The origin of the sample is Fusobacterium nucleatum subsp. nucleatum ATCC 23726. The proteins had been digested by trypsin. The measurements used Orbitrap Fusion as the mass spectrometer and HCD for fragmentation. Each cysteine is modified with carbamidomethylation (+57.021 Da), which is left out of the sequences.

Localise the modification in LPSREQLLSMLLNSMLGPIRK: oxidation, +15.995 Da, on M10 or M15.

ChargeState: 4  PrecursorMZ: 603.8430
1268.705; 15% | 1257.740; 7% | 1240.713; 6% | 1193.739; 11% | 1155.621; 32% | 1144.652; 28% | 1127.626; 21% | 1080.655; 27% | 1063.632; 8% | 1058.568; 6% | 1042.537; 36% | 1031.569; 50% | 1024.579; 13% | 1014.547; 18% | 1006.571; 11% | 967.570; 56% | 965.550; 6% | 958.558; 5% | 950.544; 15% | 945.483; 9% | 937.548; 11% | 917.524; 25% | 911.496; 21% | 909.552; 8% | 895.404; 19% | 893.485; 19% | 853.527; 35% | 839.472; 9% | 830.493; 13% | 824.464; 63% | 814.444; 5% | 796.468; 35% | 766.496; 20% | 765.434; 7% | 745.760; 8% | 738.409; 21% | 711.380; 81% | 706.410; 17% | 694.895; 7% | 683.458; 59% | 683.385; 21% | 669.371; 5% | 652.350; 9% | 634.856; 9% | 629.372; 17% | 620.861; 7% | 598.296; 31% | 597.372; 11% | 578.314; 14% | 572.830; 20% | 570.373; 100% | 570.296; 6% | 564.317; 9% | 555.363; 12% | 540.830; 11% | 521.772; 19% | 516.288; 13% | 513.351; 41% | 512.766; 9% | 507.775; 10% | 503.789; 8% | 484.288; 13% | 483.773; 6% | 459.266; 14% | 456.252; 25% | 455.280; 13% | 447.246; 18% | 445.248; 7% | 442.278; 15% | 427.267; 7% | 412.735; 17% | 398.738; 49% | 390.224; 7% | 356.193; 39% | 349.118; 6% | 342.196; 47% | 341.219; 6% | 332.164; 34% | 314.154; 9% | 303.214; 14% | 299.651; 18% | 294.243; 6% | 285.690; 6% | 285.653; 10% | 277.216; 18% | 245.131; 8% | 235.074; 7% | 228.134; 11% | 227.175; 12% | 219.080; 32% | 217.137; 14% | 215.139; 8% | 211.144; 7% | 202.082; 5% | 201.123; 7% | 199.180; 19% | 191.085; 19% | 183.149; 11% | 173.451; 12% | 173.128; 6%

The ion evidence from y9 at 1031.569, y10 at 1144.652 and b10 at 1155.621 matches a modified M15 and not a modification on M10. The modified residue is M15: LPSREQLLSMLLNSM[+15.9949]LGPIRK.

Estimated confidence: 99%
Fragment matches: LS-CO internal (173.128), a2 (183.149), SM-CO internal (191.085), LL-CO internal (199.180), LS internal (201.123), NS internal (202.082), b2 (211.144), ML-CO internal (217.137), SM internal (219.080), LL internal (227.175), LN internal (228.134), SM[+15.9949] internal (235.074), ML internal (245.131), y5 2+ (285.690), y2 (303.214), LSM-H2O internal (314.154), LSM internal (332.164), LLN internal (341.219), NSM[+15.9949] internal (349.118), b6 2+ (356.193), b7 2+ (412.735), y8-CH4SO 2+ (427.267), LLSM internal (445.248), y8 2+ (459.266), y9-CH4SO 2+ (484.288), b9-H2O 2+ (503.789), y9-NH3 2+ (507.775), y4 (513.351), y9 2+ (516.288), y10-CH4SO 2+ (540.830), y10-NH3 2+ (564.317), y5 (570.373), y10 2+ (572.830), b10 2+ (578.314), y11-CH4SO 2+ (597.372), PSREQ internal (598.296), y11-NH3 2+ (620.861), y11 2+ (629.372), b11 2+ (634.856), a6 (683.385), y6 (683.458), y12 2+ (694.895), y13-CH4SO 2+ (706.410), b6 (711.380), y13 2+ (738.409), y7-CH4SO (766.496), a7 (796.468), b7 (824.464), y7 (830.493), y8-CH4SO (853.527), a8 (909.552), y8 (917.524), b8 (937.548), y9-CH4SO (967.570), b9-H2O (1006.571), y9-NH3 (1014.547), b9 (1024.579), y9 (1031.569), y10-CH4SO (1080.655), y10-NH3 (1127.626), y10 (1144.652), b10 (1155.621), y11-CH4SO (1193.739), y11-NH3 (1240.713), y11 (1257.740), b11 (1268.705)